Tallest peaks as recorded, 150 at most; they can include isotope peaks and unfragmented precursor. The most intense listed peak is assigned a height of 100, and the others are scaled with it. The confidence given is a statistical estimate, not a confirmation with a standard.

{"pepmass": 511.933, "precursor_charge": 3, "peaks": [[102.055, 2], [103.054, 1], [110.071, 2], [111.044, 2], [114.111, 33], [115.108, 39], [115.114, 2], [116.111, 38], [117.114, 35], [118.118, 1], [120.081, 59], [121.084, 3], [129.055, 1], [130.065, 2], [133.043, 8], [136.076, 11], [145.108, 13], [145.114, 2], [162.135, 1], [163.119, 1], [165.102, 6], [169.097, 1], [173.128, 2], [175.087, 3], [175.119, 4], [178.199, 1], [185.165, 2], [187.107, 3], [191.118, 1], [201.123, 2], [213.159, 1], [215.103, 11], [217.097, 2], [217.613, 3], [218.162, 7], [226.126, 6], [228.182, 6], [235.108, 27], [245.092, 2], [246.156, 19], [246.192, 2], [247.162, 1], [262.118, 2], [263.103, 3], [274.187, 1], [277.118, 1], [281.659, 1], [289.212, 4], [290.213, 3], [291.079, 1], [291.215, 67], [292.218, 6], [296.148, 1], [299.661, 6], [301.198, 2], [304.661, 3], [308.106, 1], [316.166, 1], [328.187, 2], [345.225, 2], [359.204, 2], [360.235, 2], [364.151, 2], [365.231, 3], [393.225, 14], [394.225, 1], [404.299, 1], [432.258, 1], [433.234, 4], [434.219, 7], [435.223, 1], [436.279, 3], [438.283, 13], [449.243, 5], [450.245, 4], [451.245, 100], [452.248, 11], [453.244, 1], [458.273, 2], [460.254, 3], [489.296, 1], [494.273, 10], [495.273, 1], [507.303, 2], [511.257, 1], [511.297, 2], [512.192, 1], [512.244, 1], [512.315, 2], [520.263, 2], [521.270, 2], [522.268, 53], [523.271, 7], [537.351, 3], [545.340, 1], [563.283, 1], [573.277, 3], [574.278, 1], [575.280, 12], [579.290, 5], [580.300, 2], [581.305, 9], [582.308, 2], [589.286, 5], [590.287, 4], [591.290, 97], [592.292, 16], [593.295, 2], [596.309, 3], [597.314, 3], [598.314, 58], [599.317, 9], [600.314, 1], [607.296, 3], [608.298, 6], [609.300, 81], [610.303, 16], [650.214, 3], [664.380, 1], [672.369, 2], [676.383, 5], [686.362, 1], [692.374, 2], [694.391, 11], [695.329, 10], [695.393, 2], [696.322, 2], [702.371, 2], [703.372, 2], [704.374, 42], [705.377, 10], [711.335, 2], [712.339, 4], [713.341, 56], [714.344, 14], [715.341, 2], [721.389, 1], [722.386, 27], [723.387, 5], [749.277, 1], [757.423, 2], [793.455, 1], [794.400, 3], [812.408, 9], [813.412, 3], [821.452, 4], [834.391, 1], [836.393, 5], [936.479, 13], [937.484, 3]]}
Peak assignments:
291.215,y1 +K[+144.1021]
451.245,y2 +C[+57.0215]
226.126,y2 2+
598.314,y3 +F
299.661,y3 2+
713.341,y4 +D
812.408,y5 +V
246.156,b1 +[+144.1021]-T
393.225,b2 +F
522.268,b3 +E
609.300,b4 +S
722.386,b5 +L
821.452,b6 +V
936.479,b7 +D
274.187,y1-NH3
433.234,y2-H2O
434.219,y2-NH3
217.613,y2-NH3 2+
580.300,y3-H2O
695.329,y4-H2O
794.400,y5-H2O
591.290,b4-H2O
704.374,b5-H2O
218.162,a1
365.231,a2
494.273,a3
581.305,a4
694.391,a5
793.455,a6
173.128,int SL-CO
185.165,int LV-CO
187.107,int VD-CO
201.123,int SL
213.159,int LV
215.103,int VD
235.108,int DF-CO
263.103,int DF
277.118,int FE
308.106,int FC[+57.0215]
328.187,int LVD
364.151,int FES
102.055,imm E
120.081,imm F
133.043,imm C(cam)
145.108,intact tag
114.111,reporter
115.108,reporter
115.114,reporter
116.111,reporter
117.114,reporter
118.118,reporter isotope
121.084,imm F isotope
247.162,b1 isotope
292.218,y1 isotope
394.225,b2 isotope
435.223,y2-NH3 isotope
452.248,y2 isotope
495.273,a3 isotope
523.271,b3 isotope
582.308,a4 isotope
592.292,b4-H2O isotope
593.295,b4-H2O 2nd isotope
599.317,y3 isotope
610.303,b4 isotope
695.393,a5 isotope
705.377,b5-H2O isotope
714.344,y4 isotope
715.341,y4 2nd isotope
723.387,b5 isotope
813.412,y5 isotope
937.484,b7 isotope
Putative peptide: [+144.1021]-TFESLVDFC[+57.0215]K[+144.1021]
Certainty: very high, 99%
Modifications: an iTRAQ 4-plex tag on the N-terminus, carbamidomethylation on C9 and an iTRAQ 4-plex tag on K10
Formula: C64[13C]6H108N14[15N]2O20S
Intensity explained: 84%
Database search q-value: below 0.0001
Source protein: Hydroxyacyl-coenzyme A dehydrogenase, mitochondrial (Hadh, Q61425)
Protein positions: 193-202
Taxon: Mus musculus
Neutral mass: 1532.777 Da
Order not shown by the fragments: none

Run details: The sample was obtained from Mus musculus. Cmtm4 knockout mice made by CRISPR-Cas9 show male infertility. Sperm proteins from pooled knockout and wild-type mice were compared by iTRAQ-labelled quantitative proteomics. Conditions of this sample: material: sperm; itraq mix: Cmtm4 knockout and wild type. Protein cleavage by trypsin. Spectra from Q Exactive.